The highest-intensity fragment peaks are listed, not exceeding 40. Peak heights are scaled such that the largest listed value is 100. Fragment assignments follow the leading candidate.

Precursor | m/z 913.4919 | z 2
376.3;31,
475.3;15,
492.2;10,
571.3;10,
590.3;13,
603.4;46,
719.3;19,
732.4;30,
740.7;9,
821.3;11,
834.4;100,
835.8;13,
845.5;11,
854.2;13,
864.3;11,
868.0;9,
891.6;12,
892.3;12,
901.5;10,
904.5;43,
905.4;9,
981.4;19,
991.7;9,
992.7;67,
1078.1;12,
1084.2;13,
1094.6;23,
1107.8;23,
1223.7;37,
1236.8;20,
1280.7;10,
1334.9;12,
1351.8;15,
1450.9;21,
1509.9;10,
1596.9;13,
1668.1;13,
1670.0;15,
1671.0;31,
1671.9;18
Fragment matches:
ion	m/z
y1	376.3
y2	475.3
y4	603.4
y5	732.4
y6	845.5
y7	992.7
y8	1107.8
y9	1236.8
y11	1509.9
b3	590.3
b4	719.3
b5	834.4
b6	981.4
b7	1094.6
b8	1223.7
b9	1280.7
parent-H2O++	904.5
Putative peptide: [TMT6plex]-SC[Carbamidomethyl]IEDFIEGAVK[TMT6plex] (99%)
Modified residues: a TMT 6/10/11-plex tag on the N-terminus, carbamidomethylation on C2 and a TMT 6/10/11-plex tag on K12
Theoretical neutral mass: 1824.9697 Da
Precursor mass error: -0.3 ppm
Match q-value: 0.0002
Protein: Pre-mRNA-splicing factor ATP-dependent RNA helicase PRP16 (PAPYR_1186, A0ABQ8USB4)
Protein positions: 676-687
Organism: Paratrimastix pyriformis
Neutral mass: 1824.969 Da

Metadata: The sample was prepared from Paratrimastix pyriformis. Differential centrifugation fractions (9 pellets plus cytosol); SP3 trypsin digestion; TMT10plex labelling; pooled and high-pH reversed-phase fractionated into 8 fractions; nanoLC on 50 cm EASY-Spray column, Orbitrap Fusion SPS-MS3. The sample: material: cells; tmt channels: differential centrifugation subcellular fractions (LOPIT). Digestion: trypsin. The spectra come from Orbitrap Fusion, and fragmentation was by CID. Fragment masses are of low resolution, good to about 0.5 m/z.